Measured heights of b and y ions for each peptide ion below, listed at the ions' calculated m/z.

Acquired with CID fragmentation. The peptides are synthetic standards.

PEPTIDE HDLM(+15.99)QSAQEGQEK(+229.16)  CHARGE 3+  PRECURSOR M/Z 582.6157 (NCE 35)
```
253.093 10 [b2+]
317.192 90 [y3++]
321.139 20 [b5++]
345.703 80 [y4++]
364.655 40 [b6++]
366.177 40 [b3+]
376.276 800 [y1+]
400.174 100 [b7++]
410.224 170 [y5++]
464.203 130 [b8++]
474.253 160 [y6++]
505.318 790 [y2+]
509.772 110 [y7++]
513.213 110 [b4+]
528.724 650 [b9++]
553.288 120 [y8++]
557.235 320 [b10++]
617.317 70 [y9++]
621.264 440 [b11++]
633.377 180 [y3+]
641.271 160 [b5+]
685.786 1000 [b12++]
690.398 260 [y4+]
728.303 140 [b6+]
747.377 20 [y11++]
799.340 300 [b7+]
804.890 20 [y12++]
819.441 140 [y5+]
927.399 240 [b8+]
947.500 20 [y6+]
1056.442 140 [b9+]
1113.463 40 [b10+]
```

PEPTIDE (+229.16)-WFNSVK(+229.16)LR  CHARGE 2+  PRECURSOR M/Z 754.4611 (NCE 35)
```
288.203 20 [y2+]
372.768 40 [y4++]
416.250 460 [b1+]
473.306 70 [y6++]
546.840 100 [y7++]
563.318 300 [b2+]
610.863 360 [b6++]
645.461 150 [y3+]
667.405 580 [b7++]
677.361 900 [b3+]
744.529 270 [y4+]
764.393 80 [b4+]
831.561 190 [y5+]
863.461 110 [b5+]
945.604 350 [y6+]
1092.673 1000 [y7+]
1220.719 140 [b6+]
1333.803 390 [b7+]
```

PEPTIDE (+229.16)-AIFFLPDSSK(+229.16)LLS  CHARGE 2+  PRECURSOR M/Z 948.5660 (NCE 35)
```
301.207 174 [b1+]
414.291 348 [b2+]
561.360 464 [b3+]
689.476 43 [y4+]
708.428 710 [b4+]
741.924 14 [y11++]
776.508 72 [y5+]
782.961 333 [b10++]
798.466 43 [y12++]
821.512 957 [b5+]
839.503 116 [b11++]
863.540 580 [y6+]
918.565 565 [b6+]
978.567 29 [y7+]
1033.592 275 [b7+]
1075.620 1000 [y8+]
1120.624 14 [b8+]
1188.704 203 [y9+]
1335.772 116 [y10+]
1482.841 87 [y11+]
1595.925 14 [y12+]
```

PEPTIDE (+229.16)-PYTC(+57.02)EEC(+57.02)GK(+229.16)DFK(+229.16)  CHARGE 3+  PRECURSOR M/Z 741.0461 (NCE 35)
```
376.276 90 [y1+]
490.286 90 [b2+]
498.318 30 [y4++]
523.344 590 [y2+]
526.829 70 [y5++]
591.334 40 [b3+]
606.844 250 [y6++]
638.371 90 [y3+]
671.365 160 [y7++]
751.365 30 [b4+]
792.384 100 [b9++]
815.902 60 [y9++]
849.897 1000 [b10++]
866.426 180 [y10++]
880.407 90 [b5+]
923.431 130 [b11++]
947.958 80 [y11++]
1009.450 140 [b6+]
1052.651 40 [y5+]
1169.480 30 [b7+]
1212.681 10 [y6+]
1470.766 20 [y8+]
```

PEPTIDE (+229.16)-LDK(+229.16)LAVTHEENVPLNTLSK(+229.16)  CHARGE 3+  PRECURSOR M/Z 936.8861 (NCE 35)
```
376.276 40 [y1+]
458.281 60 [b2+]
463.308 60 [y2+]
464.815 20 [b4++]
500.334 20 [b5++]
501.313 20 [y7++]
549.868 40 [b6++]
576.392 40 [y3+]
600.392 50 [b7++]
668.921 100 [b8++]
677.440 50 [y4+]
733.443 230 [b9++]
791.482 60 [y5+]
797.964 150 [b10++]
805.441 20 [y12++]
815.539 10 [b3+]
854.985 430 [b11++]
855.965 280 [y13++]
904.567 1000 [y6+]
905.499 780 [y14++]
953.046 10 [b13++]
999.660 50 [b5+]
1001.619 900 [y7+]
1009.588 50 [b14++]
1066.609 50 [b15++]
1098.729 70 [b6+]
1100.688 60 [y8+]
1173.675 40 [b17++]
1176.189 90 [y17++]
1199.776 40 [b7+]
1214.731 50 [y9+]
1217.191 20 [b18++]
1233.702 20 [y18++]
1336.835 20 [b8+]
1343.773 60 [y10+]
1472.816 20 [y11+]
1609.875 10 [y12+]
1808.032 10 [b12+]
```

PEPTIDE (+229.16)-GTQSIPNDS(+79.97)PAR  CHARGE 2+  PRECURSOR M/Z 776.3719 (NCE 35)
```
246.156 50 [y2+]
287.192 20 [b1+]
343.209 470 [y3+]
370.142 20 [y6++]
388.239 50 [b2+]
418.669 80 [y7++]
475.211 40 [y8++]
510.207 290 [y4+]
516.298 110 [b3+]
518.727 50 [y9++]
582.756 30 [y10++]
603.330 190 [b4+]
625.234 70 [y5+]
633.280 30 [y11++]
716.414 1000 [b5+]
739.277 140 [y6+]
813.467 20 [b6+]
836.330 620 [y7+]
927.510 90 [b7+]
949.414 40 [y8+]
1036.446 60 [y9+]
1042.537 800 [b8+]
1164.505 20 [y10+]
1209.535 30 [b9+]
1265.552 10 [y11+]
1306.588 20 [b10+]
1377.625 110 [b11+]
```